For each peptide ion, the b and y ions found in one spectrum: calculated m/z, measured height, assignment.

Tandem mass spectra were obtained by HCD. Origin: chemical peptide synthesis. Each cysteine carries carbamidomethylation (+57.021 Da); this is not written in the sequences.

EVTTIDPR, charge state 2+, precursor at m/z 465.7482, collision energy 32
229.118 5 b2
250.645 1 y4²⁺
272.172 100 y2
301.169 1 y5²⁺
330.166 2 b3
387.199 3 y3
431.214 2 b4
500.283 4 y4
601.330 7 y5
702.378 14 y6

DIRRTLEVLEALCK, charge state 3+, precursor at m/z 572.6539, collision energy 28
147.113 25 y1
307.143 36 y2
378.230 3 b6²⁺
420.228 3 y3
442.751 10 b7²⁺
491.265 10 y4
492.285 6 b8²⁺
548.827 4 b9²⁺
613.349 30 b10²⁺
620.307 7 y5
648.867 54 b11²⁺
705.409 100 b12²⁺
733.391 5 y6
785.424 59 b13²⁺
832.460 5 y7

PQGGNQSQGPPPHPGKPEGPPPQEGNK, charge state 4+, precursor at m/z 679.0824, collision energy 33
147.113 28 y1
226.119 47 b2
261.156 12 y2
283.140 13 b3
318.177 28 y3
433.722 66 y8²⁺
462.233 14 y9²⁺
575.278 43 y5
575.280 43 y11²⁺
588.301 14 y17³⁺
616.631 24 b19³⁺
641.800 27 b13²⁺
648.982 16 b20³⁺
667.839 24 y13²⁺
672.331 48 y6
681.333 16 b21³⁺
716.365 63 y14²⁺
756.370 21 b23³⁺
769.384 100 y7
782.884 17 b16²⁺
784.894 23 y15²⁺
799.384 35 b24³⁺
833.421 42 y16²⁺
856.406 18 b26³⁺
866.437 22 y8
881.947 17 y17²⁺
923.458 20 y9
924.443 40 b19²⁺

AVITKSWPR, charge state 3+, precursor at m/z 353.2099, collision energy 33
171.113 11 b2
175.119 9 y1
272.172 16 y2
284.197 1 b3
337.193 14 y5²⁺
387.716 16 y6²⁺
444.259 6 y7²⁺
458.251 15 y3
493.793 1 y8²⁺
545.283 100 y4
673.378 41 y5
774.426 41 y6
887.510 1 y7

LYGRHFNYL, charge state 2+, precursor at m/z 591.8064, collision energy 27
132.102 15 y1
295.165 25 y2
444.727 100 b7²⁺
526.259 81 b8²⁺
535.264 46 y8²⁺
627.336 9 b5
774.405 16 b6
888.448 29 b7
906.458 46 y7
1069.521 23 y8

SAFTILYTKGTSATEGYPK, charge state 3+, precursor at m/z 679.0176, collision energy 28
147.113 2 y1
159.076 21 b2
244.166 33 y2
306.145 14 b3
407.193 17 b4
464.250 8 y4
520.277 6 b5
569.791 13 y11²⁺
593.293 2 y5
620.314 32 y12²⁺
633.361 4 b6
671.356 2 b13²⁺
694.341 12 y6
701.846 58 y13²⁺
758.388 100 y14²⁺
765.378 6 y7
814.930 48 y15²⁺
852.410 17 y8
865.454 70 y16²⁺
938.988 49 y17²⁺
953.457 7 y9
1010.479 30 y10
1138.574 7 y11
1239.622 7 y12
1402.685 4 y13

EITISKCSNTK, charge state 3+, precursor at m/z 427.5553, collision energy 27
147.113 9 y1
225.121 7 y4²⁺
243.134 3 b2
248.160 2 y2
305.137 2 y5²⁺
344.182 1 b3
362.203 2 y3
369.184 9 y6²⁺
412.700 100 y7²⁺
449.235 6 y4
460.231 4 b8²⁺
469.242 35 y8²⁺
517.253 1 b9²⁺
519.766 75 y9²⁺
567.777 6 b10²⁺
576.308 3 y10²⁺
609.266 24 y5
737.361 4 y6
824.393 23 y7

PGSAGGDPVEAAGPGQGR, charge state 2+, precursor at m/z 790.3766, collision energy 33
155.081 8 b2
175.119 2 y1
232.140 4 y2
242.114 16 b3
313.151 8 b4
360.199 1 y3
370.172 2 b5
417.220 1 y4
514.273 10 y5
519.770 5 y11²⁺
542.221 57 b7
571.295 20 y6
634.305 1 y14²⁺
639.273 1 b8
642.332 15 y7
669.823 1 y15²⁺
713.369 22 y8
738.342 4 b9
741.850 1 y17²⁺
842.411 19 y9
867.384 4 b10
938.421 2 b11
941.480 5 y10
1038.533 100 y11
1066.480 1 b13
1153.560 6 y12
1210.581 7 y13
1267.603 16 y14
1338.640 4 y15
1348.613 1 b16
1425.672 2 y16
1482.693 3 y17